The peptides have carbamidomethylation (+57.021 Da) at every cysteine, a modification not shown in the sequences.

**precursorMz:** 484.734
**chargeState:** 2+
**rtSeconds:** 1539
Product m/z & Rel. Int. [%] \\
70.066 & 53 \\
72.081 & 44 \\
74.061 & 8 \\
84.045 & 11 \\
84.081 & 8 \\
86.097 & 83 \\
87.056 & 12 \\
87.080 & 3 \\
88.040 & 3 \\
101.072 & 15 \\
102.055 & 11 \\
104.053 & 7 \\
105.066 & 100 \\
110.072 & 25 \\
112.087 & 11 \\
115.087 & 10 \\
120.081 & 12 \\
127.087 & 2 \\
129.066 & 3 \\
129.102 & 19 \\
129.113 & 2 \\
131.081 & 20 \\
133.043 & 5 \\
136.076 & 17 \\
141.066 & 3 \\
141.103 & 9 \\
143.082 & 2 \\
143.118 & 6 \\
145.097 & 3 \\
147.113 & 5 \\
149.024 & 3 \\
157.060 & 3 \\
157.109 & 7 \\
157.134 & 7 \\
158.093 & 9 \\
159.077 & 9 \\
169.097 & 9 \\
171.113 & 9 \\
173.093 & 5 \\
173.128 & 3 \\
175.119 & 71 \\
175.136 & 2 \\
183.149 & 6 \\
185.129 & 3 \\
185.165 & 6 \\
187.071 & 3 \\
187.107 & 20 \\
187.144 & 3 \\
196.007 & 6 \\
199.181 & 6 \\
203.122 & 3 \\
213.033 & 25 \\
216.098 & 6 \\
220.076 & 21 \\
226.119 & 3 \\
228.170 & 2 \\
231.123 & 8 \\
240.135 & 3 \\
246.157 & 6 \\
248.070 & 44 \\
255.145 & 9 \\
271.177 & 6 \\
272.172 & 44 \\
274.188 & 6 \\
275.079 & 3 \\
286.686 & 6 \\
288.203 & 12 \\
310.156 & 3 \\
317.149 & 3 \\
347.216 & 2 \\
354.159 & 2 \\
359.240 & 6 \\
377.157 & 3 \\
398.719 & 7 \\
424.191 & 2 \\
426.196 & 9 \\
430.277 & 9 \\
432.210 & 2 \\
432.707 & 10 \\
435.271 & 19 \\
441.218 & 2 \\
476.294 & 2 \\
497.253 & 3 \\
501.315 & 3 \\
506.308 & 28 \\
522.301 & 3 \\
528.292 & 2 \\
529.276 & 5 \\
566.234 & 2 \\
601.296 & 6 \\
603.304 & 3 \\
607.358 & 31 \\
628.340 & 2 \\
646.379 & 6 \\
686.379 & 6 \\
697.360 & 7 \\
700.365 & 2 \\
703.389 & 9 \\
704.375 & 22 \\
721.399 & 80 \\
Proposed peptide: SCNTAFIR
Confidence: 99%
Next best: none
Calculated mass: 967.4546 Da; Backbone bonds with an ion: 7 of 7; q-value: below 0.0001; Protein match: Penicillin-binding protein transpeptidase domain-containing protein (FRAAL5852, Q0RDI5); Species: Frankia alni; Order not shown by the fragments: none
Labelled peaks: {"Imm-T": 74.061, "Imm-L/I": 86.097, "Imm-N": 87.056, "Imm-R-NH3": 112.087, "Imm-F": 120.081, "Imm-R": 129.113, "Imm-C(cam)": 133.043, "y1-H2O": 157.109, "y1-NH3": 158.093, "y1": 175.119, "a2": 220.076, "b2": 248.070, "y2-NH3": 271.177, "y2": 288.203, "y7-H2O++": 432.210, "y7-NH3++": 432.707, "y3": 435.271, "y7++": 441.218, "y4": 506.308, "y5": 607.358, "y6-H2O": 703.389, "y6-NH3": 704.375, "y6": 721.399}

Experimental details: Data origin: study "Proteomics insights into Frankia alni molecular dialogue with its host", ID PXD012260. Organism(s): Frankia alni ACN14a. Proteins briefly run into SDS-PAGE, excised as a single band, trypsin-digested; peptides analysed by nanoLC-MS/MS on a Q Exactive HF. Recorded for this sample: strain: ACN14a. Digestion of the proteins employed trypsin.